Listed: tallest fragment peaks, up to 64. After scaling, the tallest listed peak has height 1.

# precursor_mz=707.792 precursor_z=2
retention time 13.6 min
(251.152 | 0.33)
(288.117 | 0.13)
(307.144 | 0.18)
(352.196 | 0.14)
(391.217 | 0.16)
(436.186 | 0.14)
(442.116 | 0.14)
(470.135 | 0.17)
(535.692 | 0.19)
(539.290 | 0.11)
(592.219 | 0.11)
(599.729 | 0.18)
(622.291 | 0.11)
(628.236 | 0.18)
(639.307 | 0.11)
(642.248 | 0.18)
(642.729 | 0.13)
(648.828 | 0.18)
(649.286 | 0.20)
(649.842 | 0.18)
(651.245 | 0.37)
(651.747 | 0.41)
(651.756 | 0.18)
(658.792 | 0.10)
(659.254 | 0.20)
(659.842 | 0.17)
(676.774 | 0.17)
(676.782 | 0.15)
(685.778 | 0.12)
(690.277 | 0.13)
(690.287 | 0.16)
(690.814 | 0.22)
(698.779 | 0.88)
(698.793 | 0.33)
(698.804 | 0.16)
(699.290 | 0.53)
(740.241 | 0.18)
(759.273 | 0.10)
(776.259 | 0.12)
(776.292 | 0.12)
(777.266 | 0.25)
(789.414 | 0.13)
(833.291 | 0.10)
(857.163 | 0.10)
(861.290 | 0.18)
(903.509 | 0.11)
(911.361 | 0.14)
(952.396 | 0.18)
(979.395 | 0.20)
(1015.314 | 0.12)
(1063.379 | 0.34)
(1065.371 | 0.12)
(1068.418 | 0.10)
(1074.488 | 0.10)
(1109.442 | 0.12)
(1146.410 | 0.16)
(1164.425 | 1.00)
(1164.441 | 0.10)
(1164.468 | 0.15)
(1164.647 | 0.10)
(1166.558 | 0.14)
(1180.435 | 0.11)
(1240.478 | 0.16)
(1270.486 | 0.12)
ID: IHTGETPY[+79.9663]EC[+57.0215]K [very high]
Modifications: phosphorylation on Y8 and carbamidomethylation on C10 | Intensity explained: 41% | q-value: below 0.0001 | Source protein: Zinc finger protein 490 (ZNF490, Q9ULM2) | Taxon: Homo sapiens | Measured neutral mass: 1413.569 Da | Order not shown by the fragments: G4-T6, P7-Y8, C10-K11
Annotation: 1164.425 -> y9+; 698.779 -> p-H2O++; 651.747 -> y10++ isotope; 651.245 -> y10++; 1063.379 -> y8+; 251.152 -> b2+; 979.395 -> b8+; 642.248 -> y10-H2O++; 307.144 -> y2+; 470.135 -> PY[+79.9663]E internal; 1146.410 -> y9-H2O+; 436.186 -> y3+; 352.196 -> b3+; 288.117 -> TGE internal; 642.729 -> y10-NH3++; 776.259 -> y5+; 639.307 -> b6+; 658.792 -> p-H3PO4++

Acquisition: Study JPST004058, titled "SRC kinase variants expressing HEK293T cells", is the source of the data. Organism: Homo sapiens. HEK293T cells expressing GFP-fused SRC kinase domain variants were compared with GFP-only control cells. Phosphopeptides were enriched and analysed by phosphoproteomics to study the effects of the variants. Conditions of this sample: strain: HEK293T; material: cell lysate; extract: TiO2 phosphopeptide enrichment. Proteolysis: trypsin.